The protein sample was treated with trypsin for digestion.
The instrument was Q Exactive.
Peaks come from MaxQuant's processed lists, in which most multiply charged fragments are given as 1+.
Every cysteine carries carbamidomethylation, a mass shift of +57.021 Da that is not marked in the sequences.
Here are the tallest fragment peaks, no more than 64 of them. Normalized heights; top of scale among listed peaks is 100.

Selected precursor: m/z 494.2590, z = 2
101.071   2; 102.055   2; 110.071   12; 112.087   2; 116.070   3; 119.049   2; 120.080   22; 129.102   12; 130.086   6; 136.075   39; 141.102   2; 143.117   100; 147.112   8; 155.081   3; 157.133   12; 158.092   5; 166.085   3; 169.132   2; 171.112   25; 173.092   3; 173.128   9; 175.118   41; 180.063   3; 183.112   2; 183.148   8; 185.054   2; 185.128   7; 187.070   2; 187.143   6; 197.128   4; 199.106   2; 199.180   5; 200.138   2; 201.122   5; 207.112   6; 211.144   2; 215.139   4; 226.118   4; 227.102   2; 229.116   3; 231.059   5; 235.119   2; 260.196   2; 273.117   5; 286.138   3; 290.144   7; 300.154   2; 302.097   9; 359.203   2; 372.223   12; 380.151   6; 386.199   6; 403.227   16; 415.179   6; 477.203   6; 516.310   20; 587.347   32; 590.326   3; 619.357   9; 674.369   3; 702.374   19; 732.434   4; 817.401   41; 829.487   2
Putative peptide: GLDDALLDR
ID confidence: confident
PTMs: none; Precursor mass error: +0.2 ppm; Observed mass: 986.503 Da; Residues whose order the peaks leave open: G1-L2
Annotated peaks: 112.087: R-NH3 immonium | 143.117: a2 | 157.133: int(AL-CO) | 158.092: y1-NH3 | 171.112: b2 | 175.118: y1 | 185.128: int(AL) | 187.070: int(DA) | 201.122: int(LD-CO) | 229.116: int(LD) | 231.059: int(DD) | 273.117: y2-NH3 | 286.138: b3 | 290.144: y2 | 300.154: int(DAL) | 302.097: int(DDA) | 386.199: y3-NH3 | 403.227: y3 | 415.179: int(LDDA) | 516.310: y4 | 587.347: y5 | 702.374: y6 | 817.401: y7